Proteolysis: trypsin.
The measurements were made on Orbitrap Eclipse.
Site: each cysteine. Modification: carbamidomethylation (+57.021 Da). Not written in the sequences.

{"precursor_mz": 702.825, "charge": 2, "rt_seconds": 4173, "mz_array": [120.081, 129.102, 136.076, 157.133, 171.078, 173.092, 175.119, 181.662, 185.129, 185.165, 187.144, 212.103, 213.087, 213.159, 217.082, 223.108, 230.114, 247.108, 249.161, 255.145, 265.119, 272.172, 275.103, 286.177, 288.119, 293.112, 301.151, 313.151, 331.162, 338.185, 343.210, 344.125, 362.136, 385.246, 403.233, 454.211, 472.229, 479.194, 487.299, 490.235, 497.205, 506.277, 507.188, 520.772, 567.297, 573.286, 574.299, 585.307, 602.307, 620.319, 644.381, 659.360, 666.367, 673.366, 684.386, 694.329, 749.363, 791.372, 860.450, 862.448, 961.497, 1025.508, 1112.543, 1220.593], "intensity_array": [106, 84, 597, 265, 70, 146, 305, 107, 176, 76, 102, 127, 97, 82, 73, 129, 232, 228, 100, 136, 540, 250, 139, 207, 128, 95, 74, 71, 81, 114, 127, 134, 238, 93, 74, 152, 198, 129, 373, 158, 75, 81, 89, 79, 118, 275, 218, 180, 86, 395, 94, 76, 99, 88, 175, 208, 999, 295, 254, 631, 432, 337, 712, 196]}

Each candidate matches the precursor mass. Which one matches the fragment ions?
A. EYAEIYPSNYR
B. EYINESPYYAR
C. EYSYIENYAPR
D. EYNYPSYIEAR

C
Matched b and y ions by option: 4 for A, 3 for B, 10 for C and 3 for D.

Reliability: 99%
Explained peaks: [(136.076, "Imm-Y"), (175.119, "y1"), (255.145, "y2-NH3"), (265.119, "a2"), (272.172, "y2"), (275.103, "b2-H2O"), (293.112, "b2"), (343.210, "y3"), (362.136, "b3-H2O"), (506.277, "y4"), (620.319, "y5"), (749.363, "y6"), (862.448, "y7"), (1025.508, "y8"), (1112.543, "y9")]